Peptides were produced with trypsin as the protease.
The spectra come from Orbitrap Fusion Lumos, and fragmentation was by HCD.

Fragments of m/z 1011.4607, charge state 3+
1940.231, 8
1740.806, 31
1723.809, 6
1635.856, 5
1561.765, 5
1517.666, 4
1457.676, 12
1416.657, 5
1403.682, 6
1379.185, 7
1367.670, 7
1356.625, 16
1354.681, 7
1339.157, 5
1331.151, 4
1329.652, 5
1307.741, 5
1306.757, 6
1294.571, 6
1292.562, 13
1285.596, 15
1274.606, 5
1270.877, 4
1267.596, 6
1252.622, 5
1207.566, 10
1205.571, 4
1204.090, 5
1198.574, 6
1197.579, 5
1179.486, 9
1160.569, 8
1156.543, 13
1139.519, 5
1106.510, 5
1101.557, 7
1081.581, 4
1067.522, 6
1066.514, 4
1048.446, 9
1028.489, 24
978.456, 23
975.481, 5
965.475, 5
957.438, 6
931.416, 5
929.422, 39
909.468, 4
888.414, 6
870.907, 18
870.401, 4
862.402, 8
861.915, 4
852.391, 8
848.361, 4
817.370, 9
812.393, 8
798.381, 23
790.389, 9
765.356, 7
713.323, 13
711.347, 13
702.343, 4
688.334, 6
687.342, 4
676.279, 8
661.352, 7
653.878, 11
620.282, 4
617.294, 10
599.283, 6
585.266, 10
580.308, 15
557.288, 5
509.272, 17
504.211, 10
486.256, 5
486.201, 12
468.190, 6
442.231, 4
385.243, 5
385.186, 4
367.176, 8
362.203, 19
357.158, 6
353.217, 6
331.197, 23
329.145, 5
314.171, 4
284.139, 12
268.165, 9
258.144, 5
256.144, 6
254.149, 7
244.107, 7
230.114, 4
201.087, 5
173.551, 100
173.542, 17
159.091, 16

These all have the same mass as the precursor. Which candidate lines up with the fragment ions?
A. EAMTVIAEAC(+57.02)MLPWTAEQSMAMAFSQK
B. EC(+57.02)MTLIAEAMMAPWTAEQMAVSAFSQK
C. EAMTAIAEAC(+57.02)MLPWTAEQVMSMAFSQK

C
Matching b and y ions: 6 for A, 3 for B and 23 for C.

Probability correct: 0.99
Peak labels: 929.422 y8+ | 1740.806 y15+ | 1028.489 y9+ | 798.381 y7+ | 362.203 y3+ | 870.907 y15++ | 509.272 y4+ | 159.091 immonium W | 1356.625 y12+ | 1285.596 y11+ | 580.308 y5+ | 1156.543 y10+ | 711.347 y6+ | 713.323 int(PWTAEQ) | 1292.562 b12+ | 486.201 b5-H2O+ | 1457.676 y13+ | 284.139 int(PW) | 617.294 b6+ | 504.211 b5+ | 585.266 int(PWTAE) | 1179.486 b11+ | 817.370 b8+ | 1048.446 b10+ | 367.176 int(PWT-H2O) | 862.402 y15-NH3++ | 256.144 int(PW-CO) | 888.414 b9+ | 688.334 b7+ | 599.283 b6-H2O+ | 201.087 b2+ | 1139.519 y10-NH3+ | 258.144 y2-NH3+ | 329.145 int(AEQ) | 1416.657 y25++ | 870.401 b9-H2O+ | 385.186 int(PWT) | 314.171 int(IAE)